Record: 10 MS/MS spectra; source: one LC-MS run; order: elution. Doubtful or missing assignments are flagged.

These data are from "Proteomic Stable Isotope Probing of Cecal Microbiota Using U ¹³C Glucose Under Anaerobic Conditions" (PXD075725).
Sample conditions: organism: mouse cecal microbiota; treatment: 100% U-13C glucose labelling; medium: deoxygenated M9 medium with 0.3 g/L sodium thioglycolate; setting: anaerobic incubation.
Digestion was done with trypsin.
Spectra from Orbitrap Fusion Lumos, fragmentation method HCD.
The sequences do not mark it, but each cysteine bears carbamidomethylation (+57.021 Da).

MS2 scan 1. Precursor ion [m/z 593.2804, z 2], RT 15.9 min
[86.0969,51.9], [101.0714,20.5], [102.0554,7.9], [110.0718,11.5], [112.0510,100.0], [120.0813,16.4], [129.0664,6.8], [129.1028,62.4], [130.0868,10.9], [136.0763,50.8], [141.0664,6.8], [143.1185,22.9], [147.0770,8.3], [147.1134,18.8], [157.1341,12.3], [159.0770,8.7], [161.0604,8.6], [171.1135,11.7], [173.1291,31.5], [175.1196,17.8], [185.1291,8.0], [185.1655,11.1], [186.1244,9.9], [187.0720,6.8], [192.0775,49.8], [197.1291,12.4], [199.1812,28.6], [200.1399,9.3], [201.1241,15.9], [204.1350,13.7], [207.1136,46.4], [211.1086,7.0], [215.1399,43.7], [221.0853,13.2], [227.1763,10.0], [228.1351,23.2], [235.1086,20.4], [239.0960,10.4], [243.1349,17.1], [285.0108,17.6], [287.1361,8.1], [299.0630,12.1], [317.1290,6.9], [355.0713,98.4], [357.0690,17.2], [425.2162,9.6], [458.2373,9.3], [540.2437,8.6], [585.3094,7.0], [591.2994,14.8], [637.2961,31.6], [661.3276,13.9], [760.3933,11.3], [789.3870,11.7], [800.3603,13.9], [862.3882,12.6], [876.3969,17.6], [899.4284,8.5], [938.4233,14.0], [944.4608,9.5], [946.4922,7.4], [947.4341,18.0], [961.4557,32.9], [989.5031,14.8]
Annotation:
mz,ion
136.0763,immonium Y
637.2961,y5
101.0714,immonium Q
175.1196,y1
800.3603,y6
425.2162,y3
159.0770,b2
540.2437,y4
899.4284,y7
287.1361,b3
141.0664,b2-H2O
Best candidate: ASQVYPN[Deamidated]SYR
Confidence: very likely, 90%

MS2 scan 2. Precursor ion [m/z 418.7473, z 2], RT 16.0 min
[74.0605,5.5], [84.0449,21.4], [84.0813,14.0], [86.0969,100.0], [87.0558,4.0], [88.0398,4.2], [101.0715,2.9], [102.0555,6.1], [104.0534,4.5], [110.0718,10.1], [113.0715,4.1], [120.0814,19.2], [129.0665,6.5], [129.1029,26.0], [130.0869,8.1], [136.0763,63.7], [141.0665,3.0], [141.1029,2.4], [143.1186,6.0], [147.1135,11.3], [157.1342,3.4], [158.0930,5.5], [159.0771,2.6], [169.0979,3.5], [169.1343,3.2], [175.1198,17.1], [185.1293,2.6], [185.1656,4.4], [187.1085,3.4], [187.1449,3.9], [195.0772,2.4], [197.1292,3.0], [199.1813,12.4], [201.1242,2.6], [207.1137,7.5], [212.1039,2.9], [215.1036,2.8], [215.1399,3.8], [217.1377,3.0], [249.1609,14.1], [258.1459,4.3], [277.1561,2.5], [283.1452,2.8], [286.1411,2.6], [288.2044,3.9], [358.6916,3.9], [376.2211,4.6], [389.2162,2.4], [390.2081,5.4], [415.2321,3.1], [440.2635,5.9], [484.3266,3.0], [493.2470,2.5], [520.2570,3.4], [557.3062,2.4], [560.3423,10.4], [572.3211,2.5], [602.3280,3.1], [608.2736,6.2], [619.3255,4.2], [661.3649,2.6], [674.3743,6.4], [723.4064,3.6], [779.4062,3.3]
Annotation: none
Best candidate: none found

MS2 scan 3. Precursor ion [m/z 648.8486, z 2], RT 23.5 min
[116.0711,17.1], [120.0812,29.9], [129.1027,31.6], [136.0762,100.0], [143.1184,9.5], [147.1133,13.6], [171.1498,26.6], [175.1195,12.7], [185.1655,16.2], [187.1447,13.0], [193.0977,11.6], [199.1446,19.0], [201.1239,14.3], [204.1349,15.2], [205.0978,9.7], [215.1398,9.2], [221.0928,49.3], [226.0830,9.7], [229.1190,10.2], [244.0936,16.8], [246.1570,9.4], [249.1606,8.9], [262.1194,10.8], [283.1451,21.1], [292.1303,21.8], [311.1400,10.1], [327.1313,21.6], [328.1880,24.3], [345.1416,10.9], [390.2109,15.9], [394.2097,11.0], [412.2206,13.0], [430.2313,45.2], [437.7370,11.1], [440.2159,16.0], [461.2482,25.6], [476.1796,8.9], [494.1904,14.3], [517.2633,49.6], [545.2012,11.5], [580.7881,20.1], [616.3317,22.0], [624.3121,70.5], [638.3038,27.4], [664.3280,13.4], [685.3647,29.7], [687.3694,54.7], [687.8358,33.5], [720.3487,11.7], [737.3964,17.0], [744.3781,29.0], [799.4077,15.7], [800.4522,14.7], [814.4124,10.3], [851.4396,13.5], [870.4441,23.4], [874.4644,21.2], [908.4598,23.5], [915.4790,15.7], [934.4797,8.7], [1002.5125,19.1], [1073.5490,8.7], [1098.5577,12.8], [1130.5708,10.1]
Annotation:
mz,ion
685.3647,y6
171.1498,a2
328.1880,b3
870.4441,y8
199.1446,b2
799.4077,y7
1098.5577,y10
175.1195,y1
246.1570,y2
Best candidate: VVEVANPNLDAR
Confidence: very likely, 90%

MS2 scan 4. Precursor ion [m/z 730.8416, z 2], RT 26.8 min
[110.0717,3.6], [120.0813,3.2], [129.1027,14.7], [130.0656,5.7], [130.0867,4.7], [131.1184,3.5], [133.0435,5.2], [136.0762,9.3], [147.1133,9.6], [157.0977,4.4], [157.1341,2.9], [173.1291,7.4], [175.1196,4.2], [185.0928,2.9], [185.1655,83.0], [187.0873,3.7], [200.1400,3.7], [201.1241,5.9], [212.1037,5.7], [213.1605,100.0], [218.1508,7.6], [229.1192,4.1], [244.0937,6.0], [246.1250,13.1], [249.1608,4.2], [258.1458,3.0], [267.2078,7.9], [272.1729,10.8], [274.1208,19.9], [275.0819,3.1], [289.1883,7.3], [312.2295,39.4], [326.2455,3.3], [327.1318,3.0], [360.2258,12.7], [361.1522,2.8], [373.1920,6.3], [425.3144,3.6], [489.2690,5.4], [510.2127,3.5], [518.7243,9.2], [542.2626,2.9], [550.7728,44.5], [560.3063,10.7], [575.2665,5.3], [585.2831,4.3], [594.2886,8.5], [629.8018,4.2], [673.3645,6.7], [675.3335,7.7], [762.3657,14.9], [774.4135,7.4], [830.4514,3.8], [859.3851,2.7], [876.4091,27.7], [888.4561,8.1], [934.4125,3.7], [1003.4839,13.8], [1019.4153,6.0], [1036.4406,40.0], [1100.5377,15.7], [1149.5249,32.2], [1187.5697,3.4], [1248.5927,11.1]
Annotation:
mz,ion
550.7728,y10++
274.1208,b2
1100.5377,y10
1003.4839,y9
246.1250,a2
272.1729,y2
594.2886,y11++
888.4561,y8
774.4135,y7
673.3645,y6
585.2831,y11-H2O++
175.1196,y1
1187.5697,y11
327.1318,int PN[Deamidated]N
542.2626,y10-NH3++
361.1522,b3
Best candidate: SWSPN[Deamidated]NTSSNIPR
Confidence: near certain, 98%

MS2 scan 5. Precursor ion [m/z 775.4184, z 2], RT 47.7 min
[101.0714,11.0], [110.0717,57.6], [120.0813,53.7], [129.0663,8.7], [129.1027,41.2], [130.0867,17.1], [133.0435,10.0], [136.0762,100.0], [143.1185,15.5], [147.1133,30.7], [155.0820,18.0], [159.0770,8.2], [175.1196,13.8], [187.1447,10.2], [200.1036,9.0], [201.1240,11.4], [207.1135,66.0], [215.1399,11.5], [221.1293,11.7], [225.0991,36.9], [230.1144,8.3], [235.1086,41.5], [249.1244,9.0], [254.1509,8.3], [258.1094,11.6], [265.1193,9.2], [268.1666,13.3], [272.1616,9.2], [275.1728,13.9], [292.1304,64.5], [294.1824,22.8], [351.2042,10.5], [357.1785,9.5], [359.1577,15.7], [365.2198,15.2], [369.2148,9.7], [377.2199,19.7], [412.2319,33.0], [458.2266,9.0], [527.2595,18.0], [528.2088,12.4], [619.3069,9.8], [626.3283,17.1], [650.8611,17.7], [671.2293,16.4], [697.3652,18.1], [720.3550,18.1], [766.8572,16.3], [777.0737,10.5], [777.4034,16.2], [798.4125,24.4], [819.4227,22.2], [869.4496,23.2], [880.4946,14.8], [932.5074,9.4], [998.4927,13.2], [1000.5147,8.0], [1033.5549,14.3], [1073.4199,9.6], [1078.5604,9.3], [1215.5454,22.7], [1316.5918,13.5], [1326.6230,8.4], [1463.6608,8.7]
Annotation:
mz,ion
120.0813,immonium F
129.1027,y1-H2O
147.1133,y1
819.4227,y9
720.3550,y8
650.8611,y14++
130.0867,y1-NH3
1033.5549,y11
275.1728,y3
221.1293,a2
619.3069,y7
932.5074,y10
249.1244,b2
Best candidate: FTPGLTIVTGETGAGK picked at isotope +1
Confidence: near certain, 99%

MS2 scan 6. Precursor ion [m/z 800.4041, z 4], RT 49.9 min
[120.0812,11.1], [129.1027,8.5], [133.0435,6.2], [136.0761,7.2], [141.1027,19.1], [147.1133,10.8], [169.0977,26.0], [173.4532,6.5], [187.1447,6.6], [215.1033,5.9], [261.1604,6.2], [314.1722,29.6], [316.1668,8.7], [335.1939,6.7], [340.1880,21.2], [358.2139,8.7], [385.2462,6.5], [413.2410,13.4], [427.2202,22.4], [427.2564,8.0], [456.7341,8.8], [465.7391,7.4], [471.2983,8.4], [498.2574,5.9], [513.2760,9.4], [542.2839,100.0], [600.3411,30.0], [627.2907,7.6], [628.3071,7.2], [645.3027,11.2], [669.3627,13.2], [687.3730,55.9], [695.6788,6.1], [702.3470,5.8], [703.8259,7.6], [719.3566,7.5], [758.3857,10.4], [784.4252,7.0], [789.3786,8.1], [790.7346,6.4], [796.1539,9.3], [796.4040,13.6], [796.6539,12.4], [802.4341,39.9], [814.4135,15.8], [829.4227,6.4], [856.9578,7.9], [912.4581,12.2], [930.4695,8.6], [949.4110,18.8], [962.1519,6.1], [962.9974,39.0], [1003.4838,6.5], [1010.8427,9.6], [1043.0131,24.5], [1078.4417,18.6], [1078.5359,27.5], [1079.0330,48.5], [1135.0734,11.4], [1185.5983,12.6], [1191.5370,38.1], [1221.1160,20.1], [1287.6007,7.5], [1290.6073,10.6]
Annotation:
mz,ion
1079.0330,y19++ 13C
962.9974,y17++
1078.5359,y19++
169.0977,b2
1043.0131,y18++
1221.1160,y22++
141.1027,a2
814.4135,y22+++
796.4040,prec-NH3++++ 13C
1185.5983,y21++
796.6539,prec-NH3++++ 13C2
912.4581,b10-H2O
1135.0734,y20++
645.3027,b7
120.0812,immonium F
147.1133,y1
758.3857,b8
1010.8427,y28+++
796.1539,prec-NH3++++
316.1668,b3
930.4695,b10
129.1027,y1-H2O
856.9578,y15++
627.2907,b7-H2O
719.3566,y19+++
790.7346,y21+++
829.4227,b9
133.0435,immonium C(cam)
695.6788,y18+++
Best candidate: PAFGGNTIATIACPDNRPQMATVRPGVMQK
Confidence: very likely, 90%

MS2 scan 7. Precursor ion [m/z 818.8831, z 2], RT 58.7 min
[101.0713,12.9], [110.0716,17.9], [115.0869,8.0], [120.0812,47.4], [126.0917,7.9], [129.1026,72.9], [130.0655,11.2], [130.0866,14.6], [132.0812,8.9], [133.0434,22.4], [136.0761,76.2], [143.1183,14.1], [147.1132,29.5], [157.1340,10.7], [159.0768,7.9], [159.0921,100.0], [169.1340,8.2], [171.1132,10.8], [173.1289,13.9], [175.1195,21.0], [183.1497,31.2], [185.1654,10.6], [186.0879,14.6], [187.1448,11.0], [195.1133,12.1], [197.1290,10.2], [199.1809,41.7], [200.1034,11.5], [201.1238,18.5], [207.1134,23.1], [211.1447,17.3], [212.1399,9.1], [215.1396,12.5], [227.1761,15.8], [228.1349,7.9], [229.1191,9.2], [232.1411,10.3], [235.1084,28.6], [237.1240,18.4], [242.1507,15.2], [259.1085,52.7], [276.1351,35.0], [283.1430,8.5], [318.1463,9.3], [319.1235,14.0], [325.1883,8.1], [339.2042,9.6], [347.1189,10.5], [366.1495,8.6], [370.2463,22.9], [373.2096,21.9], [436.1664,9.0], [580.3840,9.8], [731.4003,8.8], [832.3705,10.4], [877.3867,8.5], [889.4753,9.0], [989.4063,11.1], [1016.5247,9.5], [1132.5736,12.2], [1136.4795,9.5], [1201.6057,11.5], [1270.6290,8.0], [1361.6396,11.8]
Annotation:
mz,ion
159.0921,immonium W
120.0812,immonium F
276.1351,y2
370.2463,b3
133.0434,immonium C(cam)
101.0713,immonium Q
1361.6396,b11
1201.6057,b10
580.3840,b5
339.2042,int IQP
1016.5247,b8
436.1664,y3
Best candidate: KIQPICFENACWA
Confidence: likely, 80%
Also possible: another sequence or form [long shot, 20%]

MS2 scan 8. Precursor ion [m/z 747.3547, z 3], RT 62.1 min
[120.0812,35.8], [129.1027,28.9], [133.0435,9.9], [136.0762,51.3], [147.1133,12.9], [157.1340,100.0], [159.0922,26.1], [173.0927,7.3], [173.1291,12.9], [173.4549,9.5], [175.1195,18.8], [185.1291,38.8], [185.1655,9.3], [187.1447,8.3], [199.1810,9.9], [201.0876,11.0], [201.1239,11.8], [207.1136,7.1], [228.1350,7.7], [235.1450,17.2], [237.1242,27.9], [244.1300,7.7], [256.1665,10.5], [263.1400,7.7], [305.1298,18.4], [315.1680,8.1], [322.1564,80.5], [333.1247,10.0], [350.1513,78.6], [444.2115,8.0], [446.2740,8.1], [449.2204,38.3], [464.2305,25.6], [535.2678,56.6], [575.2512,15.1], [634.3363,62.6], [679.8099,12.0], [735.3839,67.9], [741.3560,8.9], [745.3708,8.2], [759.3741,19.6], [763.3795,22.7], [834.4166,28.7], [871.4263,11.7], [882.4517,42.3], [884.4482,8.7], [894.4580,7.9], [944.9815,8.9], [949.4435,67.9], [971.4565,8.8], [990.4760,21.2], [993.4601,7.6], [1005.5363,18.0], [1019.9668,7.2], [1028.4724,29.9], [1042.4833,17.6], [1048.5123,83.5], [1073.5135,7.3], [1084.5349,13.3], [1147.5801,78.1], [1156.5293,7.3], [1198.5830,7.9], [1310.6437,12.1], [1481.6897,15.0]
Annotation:
mz,ion
157.1340,a2
735.3839,y7
634.3363,y6
535.2678,y5
882.4517,y8
185.1291,b2
120.0812,immonium F
1028.4724,y18++
464.2305,y4
759.3741,b7
175.1195,y1
1042.4833,y9
1481.6897,y13
1084.5349,b10
679.8099,b12++
256.1665,b3
133.0435,immonium C(cam)
741.3560,y13++
971.4565,b9
444.2115,int AEDK
1198.5830,b11
1156.5293,y10
1019.9668,y18-NH3++
Best candidate: AIAEDKMPDLNCFTVASAMR
Confidence: likely, 75%
Also possible: another sequence or form [long shot, 25%]

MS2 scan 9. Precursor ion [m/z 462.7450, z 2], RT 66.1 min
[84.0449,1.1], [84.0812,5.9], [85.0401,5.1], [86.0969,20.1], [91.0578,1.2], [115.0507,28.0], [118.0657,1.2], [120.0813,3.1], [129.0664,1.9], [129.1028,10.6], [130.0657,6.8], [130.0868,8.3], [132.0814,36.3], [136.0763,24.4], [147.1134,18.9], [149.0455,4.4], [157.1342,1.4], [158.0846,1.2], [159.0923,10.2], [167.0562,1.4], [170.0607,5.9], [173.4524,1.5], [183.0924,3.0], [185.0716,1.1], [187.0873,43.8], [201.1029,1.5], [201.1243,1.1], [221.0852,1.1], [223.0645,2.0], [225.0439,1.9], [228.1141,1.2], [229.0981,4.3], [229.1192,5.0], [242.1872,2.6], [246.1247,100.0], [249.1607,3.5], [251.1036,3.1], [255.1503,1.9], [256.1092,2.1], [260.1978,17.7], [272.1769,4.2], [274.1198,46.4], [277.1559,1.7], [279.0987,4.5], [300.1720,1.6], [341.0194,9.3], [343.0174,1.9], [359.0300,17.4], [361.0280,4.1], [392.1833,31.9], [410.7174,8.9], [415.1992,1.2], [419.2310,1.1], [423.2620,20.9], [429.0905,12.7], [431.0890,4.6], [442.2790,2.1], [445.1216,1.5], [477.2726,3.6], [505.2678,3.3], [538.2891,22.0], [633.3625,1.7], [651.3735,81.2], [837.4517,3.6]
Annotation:
mz,ion
246.1247,a2
651.3735,y5
274.1198,b2
392.1833,int LDY
136.0763,immonium Y
538.2891,y4
423.2620,y3
86.0969,immonium L/I
147.1134,y1
260.1978,y2
129.1028,y1-H2O
159.0923,immonium W
410.7174,y6-NH3++
130.0868,y1-NH3
84.0812,immonium K-NH3
229.1192,int LD
279.0987,int DY
272.1769,int WL-CO
837.4517,y6
249.1607,int YL-CO
505.2678,int LDYL
251.1036,int DY-CO
242.1872,y2-H2O
256.1092,b2-H2O
277.1559,int YL
633.3625,y5-H2O
300.1720,int WL
415.1992,int WLD
419.2310,y6++
201.1243,int LD-CO
Best candidate: SWLDYLK
Confidence: near certain, 99%

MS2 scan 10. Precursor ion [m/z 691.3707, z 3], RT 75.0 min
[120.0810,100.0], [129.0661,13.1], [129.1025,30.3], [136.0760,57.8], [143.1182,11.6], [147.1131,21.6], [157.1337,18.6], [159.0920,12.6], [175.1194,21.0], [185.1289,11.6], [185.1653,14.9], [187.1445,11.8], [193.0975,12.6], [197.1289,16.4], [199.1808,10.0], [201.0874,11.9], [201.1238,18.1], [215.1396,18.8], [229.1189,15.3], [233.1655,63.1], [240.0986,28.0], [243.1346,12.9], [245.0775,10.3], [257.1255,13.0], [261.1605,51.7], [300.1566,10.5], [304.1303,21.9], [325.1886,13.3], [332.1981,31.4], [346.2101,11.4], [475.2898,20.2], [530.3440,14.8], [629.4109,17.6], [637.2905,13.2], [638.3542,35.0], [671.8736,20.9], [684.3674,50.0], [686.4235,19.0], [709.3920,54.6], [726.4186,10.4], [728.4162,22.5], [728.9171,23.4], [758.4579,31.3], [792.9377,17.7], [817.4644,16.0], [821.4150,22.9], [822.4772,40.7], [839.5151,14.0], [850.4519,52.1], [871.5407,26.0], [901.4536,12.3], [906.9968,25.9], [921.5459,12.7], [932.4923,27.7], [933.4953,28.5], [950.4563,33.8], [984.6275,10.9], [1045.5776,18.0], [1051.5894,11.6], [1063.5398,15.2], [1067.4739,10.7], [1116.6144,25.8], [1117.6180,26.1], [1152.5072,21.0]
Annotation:
mz,ion
850.4519,y14++
684.3674,prec-H2O+++
758.4579,y6
240.0986,b2-NH3
871.5407,y7
906.9968,y15++
728.9171,y12++ 13C
728.4162,y12++
175.1194,y1
671.8736,y11++
792.9377,y13++
629.4109,y5
530.3440,y4
257.1255,b2
984.6275,y8
1067.4739,b9-H2O
Best candidate: QQIDELDNELLEVLNKR picked at isotope +3
Confidence: near certain, 99%